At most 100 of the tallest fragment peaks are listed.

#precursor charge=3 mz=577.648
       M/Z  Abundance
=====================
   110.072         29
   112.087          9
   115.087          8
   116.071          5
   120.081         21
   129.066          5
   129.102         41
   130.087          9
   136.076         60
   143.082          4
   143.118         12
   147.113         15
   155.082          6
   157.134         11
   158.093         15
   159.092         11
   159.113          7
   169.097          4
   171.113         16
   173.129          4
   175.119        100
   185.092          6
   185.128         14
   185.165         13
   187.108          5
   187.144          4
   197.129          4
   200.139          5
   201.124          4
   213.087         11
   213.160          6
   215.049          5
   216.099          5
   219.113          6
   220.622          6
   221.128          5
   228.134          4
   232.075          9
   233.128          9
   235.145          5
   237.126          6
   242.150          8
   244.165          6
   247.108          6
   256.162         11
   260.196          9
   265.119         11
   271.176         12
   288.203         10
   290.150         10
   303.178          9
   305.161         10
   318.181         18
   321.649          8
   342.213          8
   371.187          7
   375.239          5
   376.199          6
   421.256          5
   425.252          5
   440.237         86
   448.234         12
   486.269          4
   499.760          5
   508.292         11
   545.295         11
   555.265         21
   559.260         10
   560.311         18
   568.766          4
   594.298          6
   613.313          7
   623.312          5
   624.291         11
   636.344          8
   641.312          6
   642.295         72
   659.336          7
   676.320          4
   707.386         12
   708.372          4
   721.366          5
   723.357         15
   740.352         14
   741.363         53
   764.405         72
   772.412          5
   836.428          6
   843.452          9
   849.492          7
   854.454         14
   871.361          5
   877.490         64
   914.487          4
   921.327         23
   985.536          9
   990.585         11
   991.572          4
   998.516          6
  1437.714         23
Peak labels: 175.12 = y1, 303.18 = y3, 440.24 = y4, 220.62 = y4++, 555.27 = y5, 642.30 = y6, 321.65 = y6++, 741.36 = y7, 371.19 = y7++, 854.45 = y8, 185.13 = b2, 421.26 = b4, 508.29 = b5, 636.34 = b7, 707.39 = b8, 764.41 = b9, 877.49 = b10, 158.09 = y1-NH3, 624.29 = y6-H2O, 723.36 = y7-H2O, 157.13 = a2, 849.49 = a10, 115.09 = int AA-CO, 129.07 = int GA, 143.08 = int AA, 143.12 = int AV-CO, 159.11 = int VS-CO, 169.10 = int VS-H2O, 171.11 = int AV, 185.17 = int IV-CO, 187.11 = int VS, 213.16 = int IV, 216.10 = int SGA, 242.15 = int AGI, 110.07 = immonium H, 112.09 = immonium R-NH3
Suggested sequence: LAVHSGAAGIIVSN[Deamidated]HGAR - 99%
Modified residues: deamidation on N14
Theoretical neutral mass: 1729.9224 Da
Cleavages seen: 13 of 17
Protein: (S)-2-hydroxy-acid oxidase (LOC100842068, I1GMI4)
Species: Brachypodium distachyon
Order taken from the database: L1-A2, V3-H4, G6-A7, G16-A17

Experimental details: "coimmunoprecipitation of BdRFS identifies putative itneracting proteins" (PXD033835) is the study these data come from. This sample is of Brachypodium distachyon origin. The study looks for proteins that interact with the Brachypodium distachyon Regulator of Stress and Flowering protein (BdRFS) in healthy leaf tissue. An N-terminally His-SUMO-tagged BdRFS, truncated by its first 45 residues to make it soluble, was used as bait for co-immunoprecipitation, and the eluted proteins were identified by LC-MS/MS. Sample conditions: material: leaf; health: healthy; extract: co-immunoprecipitation eluate, in-gel trypsin digest. Digestion enzyme: trypsin. Spectra were acquired on Q Exactive HF. Fragment peaks have been charge-reduced to 1+ wherever their charge could be determined.